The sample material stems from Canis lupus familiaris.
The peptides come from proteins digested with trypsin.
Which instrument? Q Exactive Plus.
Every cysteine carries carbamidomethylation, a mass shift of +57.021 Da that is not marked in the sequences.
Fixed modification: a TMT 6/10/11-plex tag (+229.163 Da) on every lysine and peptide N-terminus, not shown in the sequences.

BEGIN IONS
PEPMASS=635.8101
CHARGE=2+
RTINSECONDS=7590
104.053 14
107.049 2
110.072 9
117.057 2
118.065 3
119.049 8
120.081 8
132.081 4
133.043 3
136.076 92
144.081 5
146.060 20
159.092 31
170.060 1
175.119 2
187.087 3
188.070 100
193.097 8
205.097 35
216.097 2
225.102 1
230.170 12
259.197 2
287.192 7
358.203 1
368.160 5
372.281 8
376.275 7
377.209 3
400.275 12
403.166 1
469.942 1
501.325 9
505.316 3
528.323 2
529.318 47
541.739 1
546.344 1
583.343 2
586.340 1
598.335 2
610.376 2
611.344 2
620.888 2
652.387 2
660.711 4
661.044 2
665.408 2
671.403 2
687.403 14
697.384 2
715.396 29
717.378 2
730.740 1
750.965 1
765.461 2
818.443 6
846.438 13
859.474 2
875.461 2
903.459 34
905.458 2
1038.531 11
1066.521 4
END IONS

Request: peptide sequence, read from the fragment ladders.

The neutral mass of the precursor (m/z 635.8101, 2+) is 1269.606 Da.

Starting from a proton (1.007), the b series reads from the N-terminus:
b1 287.192: +286.185 = G with the terminal +229.16
b2 400.275: +113.083 = L/I
b3 529.318: +129.043 = E
b4 715.396: +186.078 = W
b5 846.438: +131.042 = M
b6 903.459: +57.021 = G
b7 1066.521: +163.062 = Y
Subtract the last b ion from the whole peptide (MH+, less water): 186.08 = W

With a calculated mass of 1269.606 Da, GLEWMGYW is the matched peptide. These steps cannot tell L from I.

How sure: high, 99%
Interpreted peaks: y1 (205.097), y2 (368.160), b1 (287.192), b2 (400.275), b3 (529.318), b4 (715.396), b5 (846.438), b6 (903.459), b7 (1066.521), y1-H2O (187.087), b4-H2O (697.384), a1 (259.197), a2 (372.281), a3 (501.325), a4 (687.403), a5 (818.443), a6 (875.461), a7 (1038.531), imm. M (104.053), imm. Y (136.076), imm. W (159.092), cleaved tag (230.170)